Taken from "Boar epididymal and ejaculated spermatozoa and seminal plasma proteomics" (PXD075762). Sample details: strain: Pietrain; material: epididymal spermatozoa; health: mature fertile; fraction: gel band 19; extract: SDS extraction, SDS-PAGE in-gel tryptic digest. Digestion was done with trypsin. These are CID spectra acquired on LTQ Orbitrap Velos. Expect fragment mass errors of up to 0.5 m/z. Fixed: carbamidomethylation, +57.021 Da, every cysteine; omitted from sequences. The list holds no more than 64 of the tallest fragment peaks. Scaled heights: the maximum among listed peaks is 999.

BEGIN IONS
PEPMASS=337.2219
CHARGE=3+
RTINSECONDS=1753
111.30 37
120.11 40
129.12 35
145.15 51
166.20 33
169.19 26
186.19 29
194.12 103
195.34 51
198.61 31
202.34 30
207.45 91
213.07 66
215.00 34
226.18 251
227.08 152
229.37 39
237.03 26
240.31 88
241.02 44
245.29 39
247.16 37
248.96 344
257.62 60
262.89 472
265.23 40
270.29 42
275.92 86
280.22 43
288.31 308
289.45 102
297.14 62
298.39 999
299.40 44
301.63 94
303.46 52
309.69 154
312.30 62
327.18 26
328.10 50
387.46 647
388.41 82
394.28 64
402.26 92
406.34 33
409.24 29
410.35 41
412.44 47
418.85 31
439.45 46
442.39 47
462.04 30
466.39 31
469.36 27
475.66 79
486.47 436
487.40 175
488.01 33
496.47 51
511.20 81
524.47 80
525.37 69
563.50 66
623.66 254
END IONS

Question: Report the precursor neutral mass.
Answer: 1008.644 Da, i.e. (m/z − 1.00728) × 3.

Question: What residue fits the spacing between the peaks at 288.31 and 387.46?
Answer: A residue mass of 99.07, that of valine (V), matches the observed gap of 99.15.

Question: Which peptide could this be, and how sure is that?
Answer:
  PKNALVVLR (fairly high)

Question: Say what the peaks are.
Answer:
y3 387.46
b5 2+ 262.89
y4 486.47
y2 288.31
b6 623.66
b2 226.18
y4 isotope 487.40
y3 isotope 388.41
b5 524.47